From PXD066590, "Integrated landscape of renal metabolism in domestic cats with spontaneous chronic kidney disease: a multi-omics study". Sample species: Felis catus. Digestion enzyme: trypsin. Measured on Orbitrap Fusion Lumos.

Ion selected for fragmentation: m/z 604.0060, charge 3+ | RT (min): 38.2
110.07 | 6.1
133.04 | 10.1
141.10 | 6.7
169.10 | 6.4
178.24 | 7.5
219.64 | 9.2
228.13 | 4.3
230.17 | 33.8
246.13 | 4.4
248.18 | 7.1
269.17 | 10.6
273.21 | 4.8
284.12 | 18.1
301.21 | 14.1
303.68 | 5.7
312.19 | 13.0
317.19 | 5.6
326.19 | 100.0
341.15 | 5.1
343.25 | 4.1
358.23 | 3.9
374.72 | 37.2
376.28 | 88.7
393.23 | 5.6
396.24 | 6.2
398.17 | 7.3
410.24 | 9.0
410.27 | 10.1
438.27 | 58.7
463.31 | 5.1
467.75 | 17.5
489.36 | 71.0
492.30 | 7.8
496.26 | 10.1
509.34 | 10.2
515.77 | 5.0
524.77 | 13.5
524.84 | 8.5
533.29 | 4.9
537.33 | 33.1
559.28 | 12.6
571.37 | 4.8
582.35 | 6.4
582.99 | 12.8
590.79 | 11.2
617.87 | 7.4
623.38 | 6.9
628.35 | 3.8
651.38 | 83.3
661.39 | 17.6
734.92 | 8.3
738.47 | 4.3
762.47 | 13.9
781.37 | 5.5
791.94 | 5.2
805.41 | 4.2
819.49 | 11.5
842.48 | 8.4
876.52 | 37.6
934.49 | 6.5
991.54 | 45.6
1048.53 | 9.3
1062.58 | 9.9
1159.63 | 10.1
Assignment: (+229.16)-AHVNPADGGC(+57.02)LLK(+229.16) - 99%
Modified residues: a TMT 6/10/11-plex tag on the N-terminus, carbamidomethylation on C10 and a TMT 6/10/11-plex tag on K13
Elemental formula: C73[13C]8H134N20[15N]2O22S
Mass error: -0.6 ppm
Intensity explained: 81%
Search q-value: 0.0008
Interpreted peaks: 110.07 = immonium H, 133.04 = immonium C(cam), 141.10 = PA-CO internal, 169.10 = PA internal, 219.64 = b2(2+), 230.17 = intact tag, 269.17 = b3(2+), 273.21 = a1, 284.12 = PAD internal, 301.21 = b1, 317.19 = b4-H2O(2+), 326.19 = b4(2+), 341.15 = PADG internal, 374.72 = b5(2+), 376.28 = y1, 398.17 = NPAD internal, 410.24 = b6(2+), 410.27 = a2, 438.27 = b2, 467.75 = b7(2+), 489.36 = y2, 496.26 = b8(2+), 509.34 = a3, 515.77 = b9-H2O(2+), 524.77 = b9(2+), 537.33 = b3, 623.38 = a4, 651.38 = b4, 762.47 = y4, 819.49 = y5, 876.52 = y6, 934.49 = b7, 991.54 = y7, 1048.53 = b9, 1062.58 = y8, 1159.63 = y9